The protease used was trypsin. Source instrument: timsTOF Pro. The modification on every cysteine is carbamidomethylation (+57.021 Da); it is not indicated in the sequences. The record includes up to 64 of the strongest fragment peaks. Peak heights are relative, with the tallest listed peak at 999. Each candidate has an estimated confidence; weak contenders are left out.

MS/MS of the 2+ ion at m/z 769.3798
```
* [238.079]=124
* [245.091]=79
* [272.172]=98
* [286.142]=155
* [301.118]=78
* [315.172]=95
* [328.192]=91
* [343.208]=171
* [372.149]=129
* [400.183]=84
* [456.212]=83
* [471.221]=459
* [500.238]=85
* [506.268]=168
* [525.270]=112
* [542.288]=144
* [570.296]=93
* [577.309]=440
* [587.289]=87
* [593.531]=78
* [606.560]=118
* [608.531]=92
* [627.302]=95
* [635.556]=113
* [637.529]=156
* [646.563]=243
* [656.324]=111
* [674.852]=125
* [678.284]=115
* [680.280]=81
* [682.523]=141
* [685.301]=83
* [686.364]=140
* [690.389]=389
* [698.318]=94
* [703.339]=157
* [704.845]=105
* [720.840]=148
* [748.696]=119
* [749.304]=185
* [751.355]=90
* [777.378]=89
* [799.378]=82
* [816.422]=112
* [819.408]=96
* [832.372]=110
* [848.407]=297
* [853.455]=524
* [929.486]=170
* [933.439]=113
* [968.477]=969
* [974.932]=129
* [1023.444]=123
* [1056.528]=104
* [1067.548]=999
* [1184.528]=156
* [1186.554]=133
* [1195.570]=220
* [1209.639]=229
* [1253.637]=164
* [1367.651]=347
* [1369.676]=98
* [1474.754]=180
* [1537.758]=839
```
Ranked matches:
- VADGQVDYIAYAPR - 99%
Monoisotopic mass: 1536.7573 Da
Mass error: -7.9 ppm
Share of listed intensity explained: 53%
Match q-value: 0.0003
Residues whose order the peaks leave open: V1-A2, G4-Q5, P13-R14
Annotated peaks: y2 = 272.172, b3 = 286.142, y3 = 343.208, int. ADGQ = 372.149, int. DGQV = 400.183, b5 = 471.221, y4 = 506.268, y9-H2O²⁺ = 525.270, a6 = 542.288, b6 = 570.296, y5 = 577.309, y6 = 690.389, y7 = 853.455, y8 = 968.477, y9 = 1067.548, b11 = 1195.570, y12 = 1367.651, precursor = 1537.758